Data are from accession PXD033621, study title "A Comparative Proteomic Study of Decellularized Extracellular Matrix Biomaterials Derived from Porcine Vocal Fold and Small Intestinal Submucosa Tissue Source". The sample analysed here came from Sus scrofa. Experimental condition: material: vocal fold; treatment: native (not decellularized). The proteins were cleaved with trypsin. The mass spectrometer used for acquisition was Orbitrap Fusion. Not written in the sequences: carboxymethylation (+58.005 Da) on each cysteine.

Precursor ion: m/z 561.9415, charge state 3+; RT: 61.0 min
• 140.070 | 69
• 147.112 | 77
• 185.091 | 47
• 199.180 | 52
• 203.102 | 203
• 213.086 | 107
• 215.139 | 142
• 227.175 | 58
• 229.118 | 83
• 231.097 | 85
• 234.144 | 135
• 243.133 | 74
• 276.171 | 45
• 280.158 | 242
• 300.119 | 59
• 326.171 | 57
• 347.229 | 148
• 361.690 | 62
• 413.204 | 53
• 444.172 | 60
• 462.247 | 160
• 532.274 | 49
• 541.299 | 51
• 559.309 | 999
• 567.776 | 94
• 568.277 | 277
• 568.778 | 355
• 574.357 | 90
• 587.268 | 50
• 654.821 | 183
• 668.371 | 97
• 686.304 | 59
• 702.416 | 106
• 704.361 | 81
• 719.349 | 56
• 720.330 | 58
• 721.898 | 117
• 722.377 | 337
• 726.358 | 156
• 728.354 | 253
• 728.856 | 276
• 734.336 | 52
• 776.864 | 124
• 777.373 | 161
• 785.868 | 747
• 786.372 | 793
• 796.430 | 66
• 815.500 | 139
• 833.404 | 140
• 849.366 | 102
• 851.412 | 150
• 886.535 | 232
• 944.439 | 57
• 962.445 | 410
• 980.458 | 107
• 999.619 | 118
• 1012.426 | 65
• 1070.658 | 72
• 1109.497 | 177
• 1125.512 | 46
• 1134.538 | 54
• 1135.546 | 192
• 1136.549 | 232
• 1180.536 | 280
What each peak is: 147.112 = y1 +K; 234.144 = y2 +S; 347.229 = y3 +L; 559.309 = y5 +PD; 280.158 = y5^2; 722.377 = y6 +Y; 361.690 = y6^2; 851.412 = y7 +E; 980.458 = y8 +E; 1109.497 = y9 +E; 1180.536 = y10 +A; 654.821 = y11^2 +K; 728.354 = y12^2 +F; 785.868 = y13^2 +N[Deamidated]; 229.118 = b2 +LN[Deamidated]; 704.361 = b6; 833.404 = b7 +E; 962.445 = b8 +E; 1125.512 = b9 +Y; 541.299 = y5-H2O; 719.349 = y12-H2O^2; 776.864 = y13-H2O^2; 944.439 = b8-H2O; 185.091 = internal PD-CO; 213.086 = internal PD; 276.171 = internal FK; 326.171 = internal PDL; 413.204 = internal PDLS; 728.856 = y12^2 iso1; 786.372 = y13^2 iso1
Candidate sequences:
- LN[Deamidated]FKAEEEYPDLSK (secure)
Molecular formula: C76H114N16O27; Precursor mass error: -0.7 ppm; Backbone bonds with an ion: 12 of 13; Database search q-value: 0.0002; Measured neutral mass: 1682.803 Da; Stretches of unproven order: P10-D11